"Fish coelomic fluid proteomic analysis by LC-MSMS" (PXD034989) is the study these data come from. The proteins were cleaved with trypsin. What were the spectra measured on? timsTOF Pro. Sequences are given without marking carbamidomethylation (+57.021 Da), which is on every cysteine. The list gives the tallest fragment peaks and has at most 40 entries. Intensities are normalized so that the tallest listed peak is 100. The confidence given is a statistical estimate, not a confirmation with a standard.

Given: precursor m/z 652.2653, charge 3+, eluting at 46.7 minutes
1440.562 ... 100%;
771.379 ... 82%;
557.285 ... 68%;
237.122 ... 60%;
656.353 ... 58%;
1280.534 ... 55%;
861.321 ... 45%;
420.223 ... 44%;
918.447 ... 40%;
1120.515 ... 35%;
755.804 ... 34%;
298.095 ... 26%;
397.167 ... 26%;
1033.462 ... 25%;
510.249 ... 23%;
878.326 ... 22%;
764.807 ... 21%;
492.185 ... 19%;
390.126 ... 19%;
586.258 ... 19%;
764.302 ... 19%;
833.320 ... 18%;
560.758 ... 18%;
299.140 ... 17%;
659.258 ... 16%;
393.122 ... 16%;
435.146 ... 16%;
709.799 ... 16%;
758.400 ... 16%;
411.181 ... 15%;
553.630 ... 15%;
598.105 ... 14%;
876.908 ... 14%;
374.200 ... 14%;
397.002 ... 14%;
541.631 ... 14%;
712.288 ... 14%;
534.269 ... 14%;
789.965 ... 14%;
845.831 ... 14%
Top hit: TYYSCCSDFDVHCLK 0.99
Mods: only the fixed ones
Calculated monoisotopic mass: 1953.7696 Da
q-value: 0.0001
Source protein: Ectonucleotide pyrophosphatase/phosphodiesterase family member 2 (enpp2l, A0ABM3E2E4)
Measured neutral mass: 1953.774 Da
Order not shown by the fragments: T1-Y2, C13-K15
Marked peaks: 420.223: y3, 557.285: y4, 656.353: y5, 771.379: y6, 918.447: y7, 1033.462: y8, 1120.515: y9, 560.758: y9²⁺, 1280.534: y10, 1440.562: y11, 764.302: y12²⁺, 845.831: y13²⁺, 237.122: a2, 298.095: internal-HC, 397.167: internal-VHC, 411.181: internal-HCL, 510.249: internal-VHCL, 764.807: y12²⁺ iso1